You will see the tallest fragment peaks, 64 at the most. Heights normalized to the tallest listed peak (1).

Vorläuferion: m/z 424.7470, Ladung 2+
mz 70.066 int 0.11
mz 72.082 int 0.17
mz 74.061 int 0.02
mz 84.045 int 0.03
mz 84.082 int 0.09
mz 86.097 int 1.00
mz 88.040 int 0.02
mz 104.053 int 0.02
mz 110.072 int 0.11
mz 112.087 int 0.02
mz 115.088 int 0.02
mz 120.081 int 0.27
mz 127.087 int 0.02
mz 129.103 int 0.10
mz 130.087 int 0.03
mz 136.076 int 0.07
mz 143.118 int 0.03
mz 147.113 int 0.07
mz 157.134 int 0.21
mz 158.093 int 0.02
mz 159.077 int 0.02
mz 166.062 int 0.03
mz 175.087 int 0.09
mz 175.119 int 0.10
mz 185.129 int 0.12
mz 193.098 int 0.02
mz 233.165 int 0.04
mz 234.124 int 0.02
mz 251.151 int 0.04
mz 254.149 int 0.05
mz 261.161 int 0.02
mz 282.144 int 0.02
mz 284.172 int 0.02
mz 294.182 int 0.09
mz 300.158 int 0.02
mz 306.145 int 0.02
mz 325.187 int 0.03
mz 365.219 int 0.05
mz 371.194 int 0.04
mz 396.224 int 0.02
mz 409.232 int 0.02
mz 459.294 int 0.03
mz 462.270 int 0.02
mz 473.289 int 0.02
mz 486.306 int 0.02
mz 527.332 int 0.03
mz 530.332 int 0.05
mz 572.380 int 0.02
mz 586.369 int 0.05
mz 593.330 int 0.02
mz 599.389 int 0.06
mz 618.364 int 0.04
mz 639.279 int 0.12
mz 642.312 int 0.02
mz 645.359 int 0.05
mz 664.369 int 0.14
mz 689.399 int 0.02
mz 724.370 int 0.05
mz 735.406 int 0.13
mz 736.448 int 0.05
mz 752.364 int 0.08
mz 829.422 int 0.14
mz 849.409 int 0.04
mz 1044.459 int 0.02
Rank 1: LAAS(+27.99)IAFK (confidence 0.90)
Chemical formula: C40H65N9O11
Theoretical neutral mass: 847.4804 Da
Error: -1.1 ppm
Matched intensity: 54%
Residues the ladder does not order: none
Fragment ions: imm. K-NH3 84.08; imm. L/I 86.10; imm. F 120.08; y1-H2O 129.10; y1-NH3 130.09; y1 147.11; a2 157.13; b2 185.13; internal AS(+27.99)I-H2O 282.14; y2 294.18; internal AS(+27.99)I 300.16; y3 365.22; b4 371.19; y5 593.33; y6 664.37; y7 735.41

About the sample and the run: Organism(s): Enterobacter cloacae. Sample conditions: strain: ATCC 23355; material: cell lysate; extract: streptavidin enrichment of click-labelled proteins. The peptides come from proteins digested with trypsin. Analysis was carried out on Q Exactive Plus. Peaks come from MaxQuant's processed lists, in which most multiply charged fragments are given as 1+.